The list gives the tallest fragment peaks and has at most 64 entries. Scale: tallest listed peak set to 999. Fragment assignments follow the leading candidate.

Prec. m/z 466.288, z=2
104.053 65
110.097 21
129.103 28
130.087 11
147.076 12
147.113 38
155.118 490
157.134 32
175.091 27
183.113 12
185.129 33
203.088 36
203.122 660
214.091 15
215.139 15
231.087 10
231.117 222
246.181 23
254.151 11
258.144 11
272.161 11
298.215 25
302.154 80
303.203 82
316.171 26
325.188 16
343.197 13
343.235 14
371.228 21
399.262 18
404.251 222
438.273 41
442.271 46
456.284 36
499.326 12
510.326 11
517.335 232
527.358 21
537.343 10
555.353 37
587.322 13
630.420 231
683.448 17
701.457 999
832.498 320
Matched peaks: 104.053: imm. M, 129.103: y1-H2O, 130.087: y1-NH3, 147.113: y1, 157.134: internal-AI-CO, 185.129: internal-AI, 203.122: a2, 215.139: internal-IT, 231.117: b2, 246.181: y2, 254.151: internal-ITG-H2O, 258.144: internal-TGV, 272.161: internal-ITG, 298.215: internal-AII, 302.154: b3, 303.203: y3, 316.171: internal-MAI, 371.228: internal-ITGV, 399.262: internal-AIIT, 404.251: y4, 499.326: y5-H2O, 517.335: y5, 630.420: y6, 683.448: y7-H2O, 701.457: y7, 832.498: y8
Peptide call: VMAIITGVK 0.99
Mods: none
Calculated monoisotopic mass: 930.5572 Da
Cleavages seen: 8 of 8
From protein: Cell division protein FtsZ (ftsz2, Q6LX52)
Species: Methanococcus maripaludis
Precursor neutral mass: 930.561 Da

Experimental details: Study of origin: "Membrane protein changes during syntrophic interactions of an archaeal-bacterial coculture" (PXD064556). Species listed for the study: Nitratidesulfovibrio vulgaris str. Hildenborough and Methanococcus maripaludis S2. Sample conditions: treatment: monoculture; material: whole cells; medium: CCMA medium, anaerobic, 37 °C; time: stationary phase. enzyme=trypsin. The fragmentation method was HCD, and the measurements were made on Orbitrap Exploris 480.